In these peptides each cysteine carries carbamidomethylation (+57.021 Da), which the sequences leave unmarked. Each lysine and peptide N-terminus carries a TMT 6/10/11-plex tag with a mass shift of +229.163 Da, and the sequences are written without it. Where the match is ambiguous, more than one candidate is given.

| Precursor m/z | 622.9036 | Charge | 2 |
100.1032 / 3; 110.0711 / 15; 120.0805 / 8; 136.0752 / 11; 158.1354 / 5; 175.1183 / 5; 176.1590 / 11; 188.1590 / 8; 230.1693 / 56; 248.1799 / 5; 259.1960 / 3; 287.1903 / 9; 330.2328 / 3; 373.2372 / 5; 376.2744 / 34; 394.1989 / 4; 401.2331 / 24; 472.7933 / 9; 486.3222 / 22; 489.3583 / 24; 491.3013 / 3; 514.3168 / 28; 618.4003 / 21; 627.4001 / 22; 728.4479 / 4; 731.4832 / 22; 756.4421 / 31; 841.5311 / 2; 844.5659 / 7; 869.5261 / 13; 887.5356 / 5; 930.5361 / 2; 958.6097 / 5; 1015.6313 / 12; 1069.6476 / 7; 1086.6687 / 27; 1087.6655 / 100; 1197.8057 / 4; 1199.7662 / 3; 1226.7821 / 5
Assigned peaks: 376.2744 (y1), 489.3583 (y2), 618.4003 (y3), 731.4832 (y4), 844.5659 (y5), 958.6097 (y6), 287.1903 (b1), 401.2331 (b2), 514.3168 (b3), 627.4001 (b4), 756.4421 (b5), 869.5261 (b6), 259.1960 (a1), 373.2372 (a2), 486.3222 (a3), 728.4479 (a5), 841.5311 (a6), 230.1693 (intact tag)
Ranking: {"GNIIELK": 0.95}
Elemental formula: C51[13C]8H103N11[15N]2O15; Calculated mass: 1243.7906 Da; Precursor error: +1.7 ppm; Explained intensity: 56%; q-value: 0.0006; Order not shown by the fragments: none

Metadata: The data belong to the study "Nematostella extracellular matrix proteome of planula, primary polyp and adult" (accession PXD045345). The analysed material came from Nematostella vectensis. Sample details: material: decellularized mesoglea (extracellular matrix). The digestion used trypsin. The spectra were recorded on Q Exactive.